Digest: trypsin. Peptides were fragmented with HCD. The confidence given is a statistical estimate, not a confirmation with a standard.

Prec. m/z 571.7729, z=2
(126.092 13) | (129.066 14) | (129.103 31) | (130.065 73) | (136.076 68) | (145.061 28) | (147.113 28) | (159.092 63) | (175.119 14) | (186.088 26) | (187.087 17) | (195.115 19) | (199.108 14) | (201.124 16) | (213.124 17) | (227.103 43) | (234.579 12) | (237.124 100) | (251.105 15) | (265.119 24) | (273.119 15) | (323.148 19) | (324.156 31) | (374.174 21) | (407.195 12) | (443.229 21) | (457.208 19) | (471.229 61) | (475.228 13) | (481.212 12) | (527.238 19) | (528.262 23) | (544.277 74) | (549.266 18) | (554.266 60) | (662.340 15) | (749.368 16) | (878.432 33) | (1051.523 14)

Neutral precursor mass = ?
Computed: 1141.531 Da. Method: (m/z − 1.00728) × 2.

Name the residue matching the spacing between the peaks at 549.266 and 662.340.
A gap of 113.074 fits leucine or isoleucine (L/I), residue mass 113.084.

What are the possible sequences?
- TYESLESWK (confidence 98%)

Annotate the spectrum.
* 147.11 = y1
* 549.27 = y4
* 662.34 = y5
* 749.37 = y6
* 878.43 = y7
* 265.12 = b2
* 129.10 = y1-H2O
* 237.12 = a2
* 136.08 = Imm-Y
* 159.09 = Imm-W